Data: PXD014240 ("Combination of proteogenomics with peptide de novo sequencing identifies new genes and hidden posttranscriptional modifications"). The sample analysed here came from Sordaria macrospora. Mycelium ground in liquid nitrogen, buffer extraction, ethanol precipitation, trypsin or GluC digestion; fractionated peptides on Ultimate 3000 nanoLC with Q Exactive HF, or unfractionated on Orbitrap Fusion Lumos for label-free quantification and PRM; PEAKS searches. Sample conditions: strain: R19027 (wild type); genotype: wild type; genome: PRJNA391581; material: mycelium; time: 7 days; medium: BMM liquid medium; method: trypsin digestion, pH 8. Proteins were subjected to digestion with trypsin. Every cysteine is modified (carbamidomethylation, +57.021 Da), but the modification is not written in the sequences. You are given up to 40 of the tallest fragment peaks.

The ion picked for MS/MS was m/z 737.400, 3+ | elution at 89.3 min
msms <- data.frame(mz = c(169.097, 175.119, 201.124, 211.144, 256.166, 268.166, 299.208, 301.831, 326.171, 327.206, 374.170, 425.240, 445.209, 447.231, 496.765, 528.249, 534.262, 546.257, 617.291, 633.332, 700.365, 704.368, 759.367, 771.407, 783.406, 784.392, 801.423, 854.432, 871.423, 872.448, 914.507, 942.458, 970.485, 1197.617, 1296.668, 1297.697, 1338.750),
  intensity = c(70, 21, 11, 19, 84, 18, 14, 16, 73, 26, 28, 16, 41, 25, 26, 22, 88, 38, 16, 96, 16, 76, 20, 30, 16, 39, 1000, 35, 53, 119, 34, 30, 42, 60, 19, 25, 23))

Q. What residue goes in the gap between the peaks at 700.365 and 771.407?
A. The gap is 71.042, which matches alanine (A), residue mass 71.037.

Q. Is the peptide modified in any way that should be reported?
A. No, there is none to report.

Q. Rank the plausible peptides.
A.
1. AAIAPFEATPLDVIPAVSSNAR (0.99)

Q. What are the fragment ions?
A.
801.423 y8
872.448 b9
633.332 y6
534.262 y5
256.166 b3
704.368 y7
326.171 int. PLD
169.097 int. AP
1197.617 b12
445.209 int. APFE
784.392 y8-NH3
546.257 int. PFEAT
854.432 b9-H2O
914.507 y9
771.407 b8
374.170 int. PFE
327.206 b4
447.231 y4
1338.750 y13
175.119 y1
211.144 int. PL
268.166 int. PAV
700.365 b7
425.240 int. PLDV
783.406 y8-H2O
299.208 a4

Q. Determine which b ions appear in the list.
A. b3, b4, b7, b8, b9 and b12.